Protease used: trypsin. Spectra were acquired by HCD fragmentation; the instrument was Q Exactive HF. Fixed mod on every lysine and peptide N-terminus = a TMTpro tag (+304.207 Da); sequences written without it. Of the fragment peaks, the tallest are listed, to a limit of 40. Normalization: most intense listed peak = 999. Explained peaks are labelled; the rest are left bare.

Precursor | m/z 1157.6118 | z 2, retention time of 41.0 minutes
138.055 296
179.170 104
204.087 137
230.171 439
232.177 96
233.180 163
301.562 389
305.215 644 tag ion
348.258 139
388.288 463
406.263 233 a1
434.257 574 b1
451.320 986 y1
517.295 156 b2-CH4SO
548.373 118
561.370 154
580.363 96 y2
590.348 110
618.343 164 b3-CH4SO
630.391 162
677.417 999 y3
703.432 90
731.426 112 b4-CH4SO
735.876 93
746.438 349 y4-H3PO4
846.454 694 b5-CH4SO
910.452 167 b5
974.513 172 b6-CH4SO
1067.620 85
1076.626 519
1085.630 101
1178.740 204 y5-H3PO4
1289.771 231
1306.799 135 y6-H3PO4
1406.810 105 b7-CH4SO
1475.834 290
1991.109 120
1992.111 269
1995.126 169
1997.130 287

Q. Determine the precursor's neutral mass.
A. From (m/z − 1.00728) × 2 we get 2313.209 Da.

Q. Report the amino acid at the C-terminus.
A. Lysine, symbol K.

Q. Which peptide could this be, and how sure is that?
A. EM[+15.9949]TLDQKS[+79.9663]PEK (very high)

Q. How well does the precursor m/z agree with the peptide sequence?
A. Referenced to the computed m/z of 1157.6127, the error is -0.8 ppm.

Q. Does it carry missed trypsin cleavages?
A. Cleavage did not occur after K7; the total is 1.

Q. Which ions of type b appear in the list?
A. b1 and b5.